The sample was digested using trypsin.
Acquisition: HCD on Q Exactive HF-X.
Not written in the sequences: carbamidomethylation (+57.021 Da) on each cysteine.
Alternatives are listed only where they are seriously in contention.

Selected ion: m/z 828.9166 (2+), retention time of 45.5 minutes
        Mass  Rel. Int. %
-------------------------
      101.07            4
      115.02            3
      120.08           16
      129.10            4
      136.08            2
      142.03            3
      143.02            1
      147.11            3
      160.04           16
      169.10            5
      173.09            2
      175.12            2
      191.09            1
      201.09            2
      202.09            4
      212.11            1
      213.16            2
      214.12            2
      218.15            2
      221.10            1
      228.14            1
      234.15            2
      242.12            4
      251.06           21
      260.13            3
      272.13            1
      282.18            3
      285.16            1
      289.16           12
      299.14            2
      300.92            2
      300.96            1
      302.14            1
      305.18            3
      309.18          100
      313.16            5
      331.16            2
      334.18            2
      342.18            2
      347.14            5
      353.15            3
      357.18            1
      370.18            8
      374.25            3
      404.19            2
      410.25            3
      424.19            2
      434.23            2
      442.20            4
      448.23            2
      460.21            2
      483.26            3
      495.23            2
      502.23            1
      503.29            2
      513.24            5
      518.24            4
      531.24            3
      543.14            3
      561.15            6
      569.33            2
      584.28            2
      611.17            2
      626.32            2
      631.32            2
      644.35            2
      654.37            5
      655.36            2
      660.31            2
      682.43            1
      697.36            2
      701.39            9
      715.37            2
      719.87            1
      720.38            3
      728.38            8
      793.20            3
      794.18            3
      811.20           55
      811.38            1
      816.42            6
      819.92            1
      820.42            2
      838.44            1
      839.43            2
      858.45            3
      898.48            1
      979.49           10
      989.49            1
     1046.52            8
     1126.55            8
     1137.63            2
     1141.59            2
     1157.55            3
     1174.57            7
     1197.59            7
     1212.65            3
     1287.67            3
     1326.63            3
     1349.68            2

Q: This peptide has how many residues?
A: 15 residues.

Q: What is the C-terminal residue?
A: R (arginine).

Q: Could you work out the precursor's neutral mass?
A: 1655.819 Da, calculated as (m/z − 1.00728) × 2.

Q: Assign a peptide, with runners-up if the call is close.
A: SNPAIQGMNIINN(+0.98)NR
Assignment confidence: 0.95

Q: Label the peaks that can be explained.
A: 101.07 [immonium Q] | 175.12 [y1] | 202.09 [b2] | 289.16 [y2] | 299.14 [b3] | 342.18 [a4] | 353.15 [b4-NH3] | 370.18 [b4] | 404.19 [y3] | 483.26 [b5] | 518.24 [y4] | 631.32 [y5] | 719.87 [y13-NH3++] | 728.38 [y13++] | 819.92 [parent-H2O++] | 820.42 [parent-NH3++] | 858.45 [y7] | 989.49 [y8] | 1046.52 [y9] | 1157.55 [y10-NH3] | 1174.57 [y10] | 1287.67 [y11]

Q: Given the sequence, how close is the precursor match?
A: From the calculated m/z, 828.9098, an error of +8.3 ppm follows.

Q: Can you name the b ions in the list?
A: b2, b3, b4 and b5.